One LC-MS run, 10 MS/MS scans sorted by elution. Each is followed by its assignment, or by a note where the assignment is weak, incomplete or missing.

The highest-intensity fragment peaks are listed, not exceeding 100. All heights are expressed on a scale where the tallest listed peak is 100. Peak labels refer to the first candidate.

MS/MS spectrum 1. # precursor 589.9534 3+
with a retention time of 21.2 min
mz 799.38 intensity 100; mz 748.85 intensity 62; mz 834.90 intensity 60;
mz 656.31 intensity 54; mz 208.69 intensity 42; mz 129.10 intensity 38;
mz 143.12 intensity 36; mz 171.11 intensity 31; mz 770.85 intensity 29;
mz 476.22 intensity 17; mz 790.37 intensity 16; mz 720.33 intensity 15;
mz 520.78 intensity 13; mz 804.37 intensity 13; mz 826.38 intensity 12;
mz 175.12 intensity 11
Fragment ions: 175.12 -> y1 +R | 656.31 -> y11(2+) | 720.33 -> y12(2+) +Q | 748.85 -> y13(2+) +G | 799.38 -> y14(2+) +T | 834.90 -> y15(2+) +A | 171.11 -> b2 +VA | 790.37 -> y14-H2O(2+) | 826.38 -> y15-NH3(2+) | 143.12 -> a2
Peptide call: VATGQSTTTSTTD[Carbamidomethyl]RER
Conf.: 20%
Close rivals: VATGQSTTTSTTDRE[Carbamidomethyl]R, 15%
The fragments leave the site open.

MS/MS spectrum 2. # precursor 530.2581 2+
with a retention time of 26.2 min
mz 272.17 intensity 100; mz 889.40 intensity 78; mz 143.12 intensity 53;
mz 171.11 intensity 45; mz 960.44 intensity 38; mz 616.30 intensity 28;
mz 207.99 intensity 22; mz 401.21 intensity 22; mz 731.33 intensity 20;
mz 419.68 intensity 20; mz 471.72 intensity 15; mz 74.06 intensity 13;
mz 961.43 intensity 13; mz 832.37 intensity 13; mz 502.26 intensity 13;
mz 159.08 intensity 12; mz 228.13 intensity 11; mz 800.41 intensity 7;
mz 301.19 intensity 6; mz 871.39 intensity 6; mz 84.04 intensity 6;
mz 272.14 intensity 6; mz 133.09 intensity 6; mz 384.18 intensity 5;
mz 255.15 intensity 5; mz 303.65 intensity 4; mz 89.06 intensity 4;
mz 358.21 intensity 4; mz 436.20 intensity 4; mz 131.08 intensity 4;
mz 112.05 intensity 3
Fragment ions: 401.21 -> y3 +PRE | 502.26 -> y4 +T | 616.30 -> y5 +N | 731.33 -> y6 +D | 832.37 -> y7 +T | 889.40 -> y8 +G | 960.44 -> y9 +A | 171.11 -> b2 +VA | 228.13 -> b3 +G | 384.18 -> y3-NH3 | 871.39 -> y8-H2O | 436.20 -> y8-H2O(2+) | 471.72 -> y9-H2O(2+) | 143.12 -> a2 | 131.08 -> internal-GT-CO | 159.08 -> internal-GT | 74.06 -> T immonium | 84.04 -> E-H2O immonium
Peptide call: VAGTDNTPRE
Conf.: 99%
Formula: C42H70N14O18; Bond coverage: 7 of 9; Taxon: Amycolatopsis mediterranei; Cleavage: one end was not made by the enzyme

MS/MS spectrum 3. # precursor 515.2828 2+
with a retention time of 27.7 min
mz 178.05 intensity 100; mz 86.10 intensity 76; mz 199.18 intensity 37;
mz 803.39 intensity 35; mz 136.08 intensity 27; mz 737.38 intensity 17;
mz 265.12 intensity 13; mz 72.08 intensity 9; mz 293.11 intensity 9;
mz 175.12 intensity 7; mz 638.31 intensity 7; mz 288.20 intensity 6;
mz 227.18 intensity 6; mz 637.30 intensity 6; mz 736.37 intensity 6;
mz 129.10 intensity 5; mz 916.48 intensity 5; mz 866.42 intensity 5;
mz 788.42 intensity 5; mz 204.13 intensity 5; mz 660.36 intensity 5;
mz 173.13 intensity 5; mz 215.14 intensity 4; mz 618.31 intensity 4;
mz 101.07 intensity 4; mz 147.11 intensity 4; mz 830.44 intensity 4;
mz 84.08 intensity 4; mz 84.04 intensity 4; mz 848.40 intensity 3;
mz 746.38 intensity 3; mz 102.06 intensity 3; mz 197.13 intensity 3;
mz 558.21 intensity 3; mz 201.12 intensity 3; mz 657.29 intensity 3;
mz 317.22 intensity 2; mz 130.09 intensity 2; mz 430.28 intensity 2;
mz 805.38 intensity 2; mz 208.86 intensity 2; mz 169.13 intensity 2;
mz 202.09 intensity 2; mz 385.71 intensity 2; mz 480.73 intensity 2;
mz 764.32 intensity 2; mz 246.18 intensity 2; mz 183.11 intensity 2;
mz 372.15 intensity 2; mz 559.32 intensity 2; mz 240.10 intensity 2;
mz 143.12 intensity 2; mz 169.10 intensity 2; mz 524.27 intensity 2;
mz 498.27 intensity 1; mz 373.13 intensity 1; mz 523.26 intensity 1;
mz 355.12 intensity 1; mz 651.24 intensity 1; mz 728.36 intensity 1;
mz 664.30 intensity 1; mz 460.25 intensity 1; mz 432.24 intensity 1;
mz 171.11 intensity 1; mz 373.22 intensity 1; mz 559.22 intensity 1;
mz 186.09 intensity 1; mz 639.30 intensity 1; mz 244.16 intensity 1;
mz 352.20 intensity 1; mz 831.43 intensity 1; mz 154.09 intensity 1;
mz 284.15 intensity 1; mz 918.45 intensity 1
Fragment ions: 147.11 -> y1 +K | 246.18 -> y2 +V | 317.22 -> y3 +A | 432.24 -> y4 +D | 618.31 -> y5 +E[Carbamidomethyl] | 803.39 -> y7 +GQ | 916.48 -> y8 +I | 227.18 -> b2 +II | 129.10 -> y1-H2O | 130.09 -> y1-NH3 | 728.36 -> y6-H2O | 866.42 -> b8-NH3 | 199.18 -> a2 | 355.12 -> internal-E[Carbamidomethyl]DA-H2O | 372.15 -> internal-GQE[Carbamidomethyl] | 373.13 -> internal-E[Carbamidomethyl]DA | 72.08 -> V immonium | 84.04 -> Q-NH3 immonium | 84.08 -> K-NH3 immonium | 86.10 -> L/I immonium | 101.07 -> Q immonium
Peptide call: IIGQE[Carbamidomethyl]DAVK
Conf.: 65%
Close rivals: IIGQED[Carbamidomethyl]AVK, 5%
The fragments leave the site open.

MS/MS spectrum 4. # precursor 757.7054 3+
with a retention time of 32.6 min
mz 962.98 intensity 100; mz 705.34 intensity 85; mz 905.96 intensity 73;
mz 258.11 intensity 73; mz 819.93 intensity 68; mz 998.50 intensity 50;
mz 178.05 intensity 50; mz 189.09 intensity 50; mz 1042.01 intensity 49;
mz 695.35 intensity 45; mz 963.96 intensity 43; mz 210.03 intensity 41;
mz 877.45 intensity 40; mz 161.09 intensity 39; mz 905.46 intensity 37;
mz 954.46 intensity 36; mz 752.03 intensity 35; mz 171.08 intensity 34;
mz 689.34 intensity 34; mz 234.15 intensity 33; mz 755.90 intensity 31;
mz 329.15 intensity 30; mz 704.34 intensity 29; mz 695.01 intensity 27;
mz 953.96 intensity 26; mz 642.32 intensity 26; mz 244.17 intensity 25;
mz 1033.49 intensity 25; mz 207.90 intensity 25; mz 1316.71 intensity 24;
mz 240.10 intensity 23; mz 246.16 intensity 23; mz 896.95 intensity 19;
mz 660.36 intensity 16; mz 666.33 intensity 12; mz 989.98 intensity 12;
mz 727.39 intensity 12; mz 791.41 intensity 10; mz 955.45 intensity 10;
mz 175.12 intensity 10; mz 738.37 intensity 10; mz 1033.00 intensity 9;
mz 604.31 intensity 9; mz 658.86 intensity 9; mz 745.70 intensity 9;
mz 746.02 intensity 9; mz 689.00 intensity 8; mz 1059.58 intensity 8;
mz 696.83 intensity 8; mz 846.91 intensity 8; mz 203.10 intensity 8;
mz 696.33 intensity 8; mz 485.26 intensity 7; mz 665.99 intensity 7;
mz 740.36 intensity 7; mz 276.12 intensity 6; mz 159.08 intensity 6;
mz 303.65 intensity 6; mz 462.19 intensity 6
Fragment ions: 234.15 -> y2 +SK | 660.36 -> y6 | 1059.58 -> y10 | 1316.71 -> y13 +GSL | 658.86 -> y13(2+) | 727.39 -> y14(2+) +H | 755.90 -> y15(2+) +G | 791.41 -> y16(2+) +A | 819.93 -> y17(2+) +G | 877.45 -> y18(2+) +N[Deamidated] | 905.96 -> y19(2+) +G | 962.98 -> y20(2+) +N | 998.50 -> y21(2+) +A | 1042.01 -> y22(2+) +S | 695.01 -> y22(3+) | 189.09 -> b2 +ST | 276.12 -> b3 +S | 896.95 -> y19-H2O(2+) | 953.96 -> y20-H2O(2+) | 954.46 -> y20-NH3(2+) | 989.98 -> y21-NH3(2+) | 1033.00 -> y22-H2O(2+) | 1033.49 -> y22-NH3(2+) | 171.08 -> b2-H2O | 258.11 -> b3-H2O | 329.15 -> b4-H2O | 161.09 -> a2 | 752.03 -> parent-NH3(3+) | 159.08 -> internal-SA | 695.35 -> y22(3+) 13C
Peptide call: STSANGN[Deamidated]GAGHGSLAATRPTEVSK
Conf.: 90%
Close rivals: STSAN[Deamidated]GNGAGHGSLAATRPTEVSK, 10%
The fragments leave the site open.
Formula: C91H151N31O37; Bond coverage: 13 of 23; Taxon: Amycolatopsis mediterranei

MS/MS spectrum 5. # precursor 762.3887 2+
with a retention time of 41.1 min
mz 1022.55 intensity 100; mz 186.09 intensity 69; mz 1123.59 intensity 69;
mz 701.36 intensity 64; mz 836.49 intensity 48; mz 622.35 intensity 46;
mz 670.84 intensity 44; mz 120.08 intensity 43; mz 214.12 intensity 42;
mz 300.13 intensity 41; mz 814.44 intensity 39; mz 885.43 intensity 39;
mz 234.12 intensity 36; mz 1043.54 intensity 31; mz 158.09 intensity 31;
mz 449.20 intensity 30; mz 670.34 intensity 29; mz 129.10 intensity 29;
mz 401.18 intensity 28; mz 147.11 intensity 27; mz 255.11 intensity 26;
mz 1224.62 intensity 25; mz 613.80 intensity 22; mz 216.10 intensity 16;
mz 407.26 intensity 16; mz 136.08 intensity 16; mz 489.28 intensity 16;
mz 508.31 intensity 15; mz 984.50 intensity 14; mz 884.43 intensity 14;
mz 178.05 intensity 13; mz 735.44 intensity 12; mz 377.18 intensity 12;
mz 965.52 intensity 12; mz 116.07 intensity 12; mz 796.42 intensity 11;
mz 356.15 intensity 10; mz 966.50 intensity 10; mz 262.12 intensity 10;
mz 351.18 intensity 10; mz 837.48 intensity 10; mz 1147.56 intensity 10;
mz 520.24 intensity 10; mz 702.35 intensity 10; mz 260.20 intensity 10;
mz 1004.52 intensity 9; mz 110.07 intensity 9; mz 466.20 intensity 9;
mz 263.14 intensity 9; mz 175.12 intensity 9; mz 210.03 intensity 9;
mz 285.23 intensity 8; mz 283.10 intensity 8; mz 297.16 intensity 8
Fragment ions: 147.11 -> y1 +K | 260.20 -> y2 +L | 407.26 -> y3 +F | 508.31 -> y4 +T | 622.35 -> y5 +N | 735.44 -> y6 +I | 836.49 -> y7 +T | 965.52 -> y8 +E | 1022.55 -> y9 +G | 1123.59 -> y10 +T | 186.09 -> b2 +[Carbamidomethyl]-AG | 300.13 -> b3 +N | 401.18 -> b4 +T | 129.10 -> y1-H2O | 283.10 -> b3-NH3 | 158.09 -> a2 | 216.10 -> internal-NT | 120.08 -> F immonium
Peptide call: [Carbamidomethyl]-AGNTTGETINTFLK
Conf.: 70%

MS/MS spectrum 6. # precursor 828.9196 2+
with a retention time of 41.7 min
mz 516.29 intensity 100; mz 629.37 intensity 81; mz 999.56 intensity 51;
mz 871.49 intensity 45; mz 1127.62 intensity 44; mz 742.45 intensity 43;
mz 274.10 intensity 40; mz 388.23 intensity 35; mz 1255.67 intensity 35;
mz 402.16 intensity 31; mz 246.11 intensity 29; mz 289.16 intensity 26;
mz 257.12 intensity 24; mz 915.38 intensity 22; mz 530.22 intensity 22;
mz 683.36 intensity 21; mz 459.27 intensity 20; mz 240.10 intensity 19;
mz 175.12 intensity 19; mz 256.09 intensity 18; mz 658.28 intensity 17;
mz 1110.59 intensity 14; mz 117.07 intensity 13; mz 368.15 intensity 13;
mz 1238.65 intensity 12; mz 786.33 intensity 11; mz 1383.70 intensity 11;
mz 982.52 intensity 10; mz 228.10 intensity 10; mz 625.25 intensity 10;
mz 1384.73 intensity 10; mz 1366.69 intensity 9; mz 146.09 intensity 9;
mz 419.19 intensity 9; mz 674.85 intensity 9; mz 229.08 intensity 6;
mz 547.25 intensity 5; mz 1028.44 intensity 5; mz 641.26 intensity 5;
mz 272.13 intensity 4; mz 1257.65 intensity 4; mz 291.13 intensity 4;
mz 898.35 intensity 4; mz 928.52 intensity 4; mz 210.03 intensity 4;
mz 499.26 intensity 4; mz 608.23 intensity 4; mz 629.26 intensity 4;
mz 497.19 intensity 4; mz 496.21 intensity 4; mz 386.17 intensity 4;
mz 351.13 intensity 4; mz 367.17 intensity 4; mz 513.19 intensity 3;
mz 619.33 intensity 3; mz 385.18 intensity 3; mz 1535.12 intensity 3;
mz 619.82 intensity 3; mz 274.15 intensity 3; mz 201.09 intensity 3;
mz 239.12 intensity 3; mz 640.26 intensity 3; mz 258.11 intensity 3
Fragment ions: 175.12 -> y1 +R | 289.16 -> y2 +N | 388.23 -> y3 +V | 459.27 -> y4 +A | 516.29 -> y5 +G | 629.37 -> y6 +L | 742.45 -> y7 +I | 871.49 -> y8 +E | 999.56 -> y9 +Q | 1127.62 -> y10 +Q | 1255.67 -> y11 +Q | 274.10 -> b2 +[Carbamidomethyl]-SE | 402.16 -> b3 +Q | 530.22 -> b4 +Q | 658.28 -> b5 +Q | 786.33 -> b6 +Q | 915.38 -> b7 +E | 272.13 -> y2-NH3 | 499.26 -> y5-NH3 | 982.52 -> y9-NH3 | 1110.59 -> y10-NH3 | 1238.65 -> y11-NH3 | 619.33 -> y11-H2O(2+) | 619.82 -> y11-NH3(2+) | 1366.69 -> y12-NH3 | 683.36 -> y12-H2O(2+) | 256.09 -> b2-H2O | 513.19 -> b4-NH3 | 641.26 -> b5-NH3 | 898.35 -> b7-NH3 | 117.07 -> a1 | 246.11 -> a2 | 240.10 -> internal-EQ-H2O | 257.12 -> internal-QQ | 258.11 -> internal-EQ | 385.18 -> internal-QQQ
Peptide call: [Carbamidomethyl]-SEQQQQEILGAVNR
Conf.: 50%
Close rivals: SE[Carbamidomethyl]QQQQEILGAVNR, 20%
The fragments leave the site open.

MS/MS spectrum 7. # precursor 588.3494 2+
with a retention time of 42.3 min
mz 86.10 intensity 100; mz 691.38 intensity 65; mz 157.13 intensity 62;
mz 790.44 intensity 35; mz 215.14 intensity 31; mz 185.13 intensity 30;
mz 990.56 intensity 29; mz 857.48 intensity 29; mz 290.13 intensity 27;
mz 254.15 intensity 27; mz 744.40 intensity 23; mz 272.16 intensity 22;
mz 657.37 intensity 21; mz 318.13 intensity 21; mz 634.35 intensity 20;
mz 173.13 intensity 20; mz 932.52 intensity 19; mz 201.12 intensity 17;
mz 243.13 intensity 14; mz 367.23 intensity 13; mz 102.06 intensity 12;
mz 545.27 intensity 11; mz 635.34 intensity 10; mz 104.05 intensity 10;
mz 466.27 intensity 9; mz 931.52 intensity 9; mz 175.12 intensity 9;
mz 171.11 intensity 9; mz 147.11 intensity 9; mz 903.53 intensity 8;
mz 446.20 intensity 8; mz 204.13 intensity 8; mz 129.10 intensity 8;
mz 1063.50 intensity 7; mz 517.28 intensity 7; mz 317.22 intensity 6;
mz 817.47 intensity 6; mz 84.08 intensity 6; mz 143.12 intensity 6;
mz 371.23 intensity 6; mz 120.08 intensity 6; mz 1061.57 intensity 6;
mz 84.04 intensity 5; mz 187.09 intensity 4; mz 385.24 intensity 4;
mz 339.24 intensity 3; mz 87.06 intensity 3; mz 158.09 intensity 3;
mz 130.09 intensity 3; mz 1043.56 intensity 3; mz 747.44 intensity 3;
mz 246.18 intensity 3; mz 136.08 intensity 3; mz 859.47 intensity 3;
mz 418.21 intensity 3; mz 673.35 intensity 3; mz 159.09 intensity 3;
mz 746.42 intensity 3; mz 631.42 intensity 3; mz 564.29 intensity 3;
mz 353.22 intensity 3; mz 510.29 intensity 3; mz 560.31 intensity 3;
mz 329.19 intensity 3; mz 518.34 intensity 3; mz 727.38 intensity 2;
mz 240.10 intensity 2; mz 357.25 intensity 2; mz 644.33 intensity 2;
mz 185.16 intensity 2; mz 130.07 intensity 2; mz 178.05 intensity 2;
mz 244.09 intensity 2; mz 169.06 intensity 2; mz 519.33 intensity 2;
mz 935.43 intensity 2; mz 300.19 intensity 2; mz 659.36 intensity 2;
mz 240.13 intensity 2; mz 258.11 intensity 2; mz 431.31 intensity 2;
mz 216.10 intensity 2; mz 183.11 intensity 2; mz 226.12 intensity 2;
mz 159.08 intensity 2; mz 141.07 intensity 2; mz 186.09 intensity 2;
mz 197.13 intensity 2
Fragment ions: 147.11 -> y1 +K | 246.18 -> y2 +V | 466.27 -> y4 +GY | 634.35 -> y6 +PA | 691.38 -> y7 +G | 790.44 -> y8 +V | 903.53 -> y9 +L | 990.56 -> y10 +S | 185.13 -> b2 +AI | 272.16 -> b3 +S | 385.24 -> b4 +L | 129.10 -> y1-H2O | 130.09 -> y1-NH3 | 254.15 -> b3-H2O | 367.23 -> b4-H2O | 157.13 -> a2 | 357.25 -> a4 | 173.13 -> internal-IS-CO | 183.11 -> internal-IS-H2O | 201.12 -> internal-IS | 226.12 -> internal-GPA | 300.19 -> internal-SLV | 84.08 -> K-NH3 immonium | 86.10 -> L/I immonium | 136.08 -> Y immonium
Peptide call: AISLVGPAGYVK as its M+1 isotope
Conf.: 99%
Formula: C55H91N13O15; Bond coverage: 8 of 11; Taxon: Amycolatopsis mediterranei

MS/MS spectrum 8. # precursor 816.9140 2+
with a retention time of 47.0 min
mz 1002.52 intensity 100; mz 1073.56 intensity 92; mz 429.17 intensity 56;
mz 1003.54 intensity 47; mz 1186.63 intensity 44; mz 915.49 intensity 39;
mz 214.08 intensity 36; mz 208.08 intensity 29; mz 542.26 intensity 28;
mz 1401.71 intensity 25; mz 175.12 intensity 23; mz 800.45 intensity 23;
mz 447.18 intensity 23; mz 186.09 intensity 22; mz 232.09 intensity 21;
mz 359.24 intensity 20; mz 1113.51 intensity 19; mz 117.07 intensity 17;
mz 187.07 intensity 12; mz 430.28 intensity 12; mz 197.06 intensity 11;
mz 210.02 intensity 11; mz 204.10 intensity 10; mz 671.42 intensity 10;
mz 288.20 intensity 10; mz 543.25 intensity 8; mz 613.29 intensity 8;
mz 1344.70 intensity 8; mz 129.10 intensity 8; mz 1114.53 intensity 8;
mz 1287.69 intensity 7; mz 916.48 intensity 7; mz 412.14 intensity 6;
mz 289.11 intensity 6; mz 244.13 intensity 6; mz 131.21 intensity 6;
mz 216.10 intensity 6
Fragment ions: 175.12 -> y1 +R | 288.20 -> y2 +L | 359.24 -> y3 +A | 430.28 -> y4 +A | 671.42 -> y6 +QL | 800.45 -> y7 +E | 915.49 -> y8 +D | 1002.52 -> y9 +S | 1073.56 -> y10 +A | 1186.63 -> y11 +L | 1287.69 -> y12 +T | 1344.70 -> y13 +G | 1401.71 -> y14 +G | 232.09 -> b2 +[Carbamidomethyl]-SS | 289.11 -> b3 +G | 447.18 -> b5 +GT | 214.08 -> b2-H2O | 429.17 -> b5-H2O | 542.26 -> b6-H2O | 613.29 -> b7-H2O | 117.07 -> a1 | 204.10 -> a2 | 216.10 -> internal-GGT
Peptide call: [Carbamidomethyl]-SSGGTLASDEQLAALR
Conf.: 65%

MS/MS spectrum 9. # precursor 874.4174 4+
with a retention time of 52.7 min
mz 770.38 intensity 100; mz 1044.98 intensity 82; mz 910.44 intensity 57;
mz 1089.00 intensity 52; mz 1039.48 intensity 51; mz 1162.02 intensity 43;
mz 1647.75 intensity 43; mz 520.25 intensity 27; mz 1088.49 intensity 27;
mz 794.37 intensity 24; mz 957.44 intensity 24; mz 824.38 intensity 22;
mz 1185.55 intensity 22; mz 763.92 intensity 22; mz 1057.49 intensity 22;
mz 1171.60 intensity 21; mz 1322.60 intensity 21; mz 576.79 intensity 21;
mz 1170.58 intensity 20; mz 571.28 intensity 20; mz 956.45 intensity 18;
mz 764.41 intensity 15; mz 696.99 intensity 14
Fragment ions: 794.37 -> y7 | 957.44 -> y8 +Y | 1185.55 -> y10 +DL | 1322.60 -> y11 +H | 1647.75 -> y14 +PDL | 824.38 -> y14(2+) | 1044.98 -> y18(2+) | 696.99 -> y18(3+) | 1088.49 -> y19(2+) +S | 1162.02 -> y20(2+) +F | 571.28 -> b5 | 770.38 -> b7 +AQ | 956.45 -> b8 +W | 1057.49 -> b9 +T | 1170.58 -> b10 +L | 1039.48 -> b9-H2O | 520.25 -> b9-H2O(2+) | 576.79 -> b10-H2O(2+) | 1171.60 -> b10 13C
Peptide call: RVEADAQWTLFSPNETPDLHDLYGNEFATR as its M+2 isotope
Conf.: 90%
Formula: C155H226N42O51; Bond coverage: 12 of 29; Taxon: Amycolatopsis mediterranei

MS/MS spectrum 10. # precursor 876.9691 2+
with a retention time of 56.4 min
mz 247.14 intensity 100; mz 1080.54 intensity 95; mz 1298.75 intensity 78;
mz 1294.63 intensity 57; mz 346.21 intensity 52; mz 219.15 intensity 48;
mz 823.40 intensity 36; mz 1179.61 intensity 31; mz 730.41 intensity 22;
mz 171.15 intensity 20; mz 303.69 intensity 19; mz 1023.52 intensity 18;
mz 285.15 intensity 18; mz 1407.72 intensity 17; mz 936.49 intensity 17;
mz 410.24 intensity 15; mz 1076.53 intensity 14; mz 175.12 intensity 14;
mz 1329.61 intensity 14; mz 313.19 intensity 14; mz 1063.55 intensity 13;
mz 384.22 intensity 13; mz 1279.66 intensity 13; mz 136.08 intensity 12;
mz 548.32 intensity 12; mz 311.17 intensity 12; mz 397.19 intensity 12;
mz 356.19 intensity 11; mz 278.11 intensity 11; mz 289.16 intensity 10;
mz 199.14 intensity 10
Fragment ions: 175.12 -> y1 +R | 289.16 -> y2 +N | 823.40 -> y7 | 936.49 -> y8 +L | 1023.52 -> y9 +S | 1080.54 -> y10 +G | 1179.61 -> y11 +V | 1294.63 -> y12 +D | 1407.72 -> y13 +I | 247.14 -> b2 +FV | 346.21 -> b3 +V | 730.41 -> b7 | 219.15 -> a2 | 171.15 -> internal-VV-CO | 199.14 -> internal-VV | 285.15 -> internal-LNG | 136.08 -> Y immonium
Peptide call: FVVIDVGSLNGTYVNR
Conf.: 99%
Formula: C79H125N21O24; Bond coverage: 10 of 15; Taxon: Amycolatopsis mediterranei; Cleavage: one end was not made by the enzyme

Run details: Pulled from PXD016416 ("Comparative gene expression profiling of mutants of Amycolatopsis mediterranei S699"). The analysed material came from Amycolatopsis mediterranei S699. Proteome profiling compares wild type Amycolatopsis mediterranei S699 with the mutant DCO#34, which produces 24-desmethylrifamycin B, at 42 h and 96 h of growth to study how rifamycin and its analog are made. A strain that does not produce the analog serves as negative control. Sample details: material: cells. Digested with trypsin. The mass spectrometer was Q Exactive.